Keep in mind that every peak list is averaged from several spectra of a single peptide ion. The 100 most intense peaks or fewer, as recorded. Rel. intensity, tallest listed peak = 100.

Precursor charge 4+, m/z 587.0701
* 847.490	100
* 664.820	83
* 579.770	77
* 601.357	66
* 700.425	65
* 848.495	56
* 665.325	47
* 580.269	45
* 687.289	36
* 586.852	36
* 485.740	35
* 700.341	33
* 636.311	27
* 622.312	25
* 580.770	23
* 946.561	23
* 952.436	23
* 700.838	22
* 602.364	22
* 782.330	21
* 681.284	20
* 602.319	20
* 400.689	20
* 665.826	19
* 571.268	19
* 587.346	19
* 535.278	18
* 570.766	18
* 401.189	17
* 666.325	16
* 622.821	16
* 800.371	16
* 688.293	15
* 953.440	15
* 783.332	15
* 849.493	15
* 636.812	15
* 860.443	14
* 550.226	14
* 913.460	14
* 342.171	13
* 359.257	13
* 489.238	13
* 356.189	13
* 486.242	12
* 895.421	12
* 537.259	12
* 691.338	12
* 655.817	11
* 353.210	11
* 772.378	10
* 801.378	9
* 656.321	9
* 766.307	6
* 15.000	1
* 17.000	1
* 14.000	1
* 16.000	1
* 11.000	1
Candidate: HPWEHLLGMGLGAVFVNQLVK
P(correct): 0.99
PTMs: none; Molecular formula: C110H169N29O26S; Theoretical neutral mass: 2344.2514 Da
Matched peaks: internal VNQ = 342.171, internal NQL = 356.189, y3 = 359.257, b6(2+) = 400.689, b6(2+) M+1 = 401.189, b8(2+) = 485.740, b8(2+) M+1 = 486.242, internal FVNQ = 489.238, internal PWEH = 550.226, b10-H2O(2+) = 570.766, b10-H2O(2+) M+1 = 571.268, b10(2+) = 579.770, b10(2+) M+1 = 580.269, b10(2+) M+2 = 580.770, y5 = 601.357, y5 M+1 = 602.364, b11(2+) = 636.311, b11(2+) M+1 = 636.812, b12-H2O(2+) = 655.817, b12-H2O(2+) M+1 = 656.321, b12(2+) = 664.820, b12(2+) M+1 = 665.325, b12(2+) M+2 = 665.826, b12(2+) M+3 = 666.325, b5 = 687.289, b5 M+1 = 688.293, b13-H2O(2+) = 691.338, b13(2+) = 700.341, y6 = 700.425, b13(2+) M+1 = 700.838, a6 = 772.378, b6 = 800.371, b6 M+1 = 801.378, y7 = 847.490, y7 M+1 = 848.495, y7 M+2 = 849.493, b7 = 913.460, y8 = 946.561

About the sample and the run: The sample analysed here came from Zea mays. Fragmented by CID.